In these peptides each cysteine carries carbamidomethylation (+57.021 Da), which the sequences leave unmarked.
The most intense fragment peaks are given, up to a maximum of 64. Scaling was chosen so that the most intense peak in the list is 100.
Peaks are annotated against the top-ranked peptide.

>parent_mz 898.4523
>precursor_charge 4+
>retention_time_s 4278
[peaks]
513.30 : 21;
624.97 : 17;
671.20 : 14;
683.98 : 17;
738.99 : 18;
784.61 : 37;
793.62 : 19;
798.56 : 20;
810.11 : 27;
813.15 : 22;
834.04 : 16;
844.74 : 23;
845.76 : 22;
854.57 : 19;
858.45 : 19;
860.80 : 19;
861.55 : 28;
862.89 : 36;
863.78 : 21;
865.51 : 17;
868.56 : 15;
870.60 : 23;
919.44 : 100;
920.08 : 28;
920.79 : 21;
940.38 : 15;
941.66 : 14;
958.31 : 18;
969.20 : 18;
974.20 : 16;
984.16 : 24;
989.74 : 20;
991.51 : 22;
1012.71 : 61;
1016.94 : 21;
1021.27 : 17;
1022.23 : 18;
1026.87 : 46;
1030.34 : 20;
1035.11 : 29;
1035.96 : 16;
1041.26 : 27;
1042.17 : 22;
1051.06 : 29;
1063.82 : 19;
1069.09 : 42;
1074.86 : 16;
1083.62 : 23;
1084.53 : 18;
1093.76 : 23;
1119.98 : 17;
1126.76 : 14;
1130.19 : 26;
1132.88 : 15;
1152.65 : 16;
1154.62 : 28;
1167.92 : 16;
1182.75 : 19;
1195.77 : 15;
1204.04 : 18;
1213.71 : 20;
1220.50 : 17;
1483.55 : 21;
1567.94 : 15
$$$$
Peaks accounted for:
- y5+, 513.30
- y12+, 1154.62
- y18++, 919.44
- y19++, 1012.71
- y20++, 1069.09
- y22+++, 793.62
- b12+, 1213.71
- b15+, 1567.94
- b15++, 784.61
- b19++, 1041.26
- b28++, 1483.55
Candidate: TAGAQVVLTDQELQLWPS(fo)DLDKPSASEGLPPGSR, 0.10 / TAGAQVVLTDQELQLWPSDLDKPS(fo)ASEGLPPGSR, 0.10 / TAGAQVVLTDQELQLWPSDLDKPSAS(fo)EGLPPGSR, 0.10 / TAGAQVVLTDQELQLWPSDLDK(fo)PSASEGLPPGSR, 0.05
Localization is not certain.

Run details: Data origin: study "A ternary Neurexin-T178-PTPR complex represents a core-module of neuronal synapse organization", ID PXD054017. Species in the dataset: Mus musculus and Rattus norvegicus. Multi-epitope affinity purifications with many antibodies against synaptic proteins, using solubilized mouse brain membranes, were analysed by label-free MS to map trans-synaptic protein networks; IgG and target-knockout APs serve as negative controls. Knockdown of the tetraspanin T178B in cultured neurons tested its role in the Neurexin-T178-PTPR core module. The sample: material: brain membrane fraction; treatment: affinity purification with anti-GBRG2; method: Orbitrap Elite, CID top10. Proteins were cut into peptides with trypsin. The fragment scans are low resolution (about ±0.5 m/z).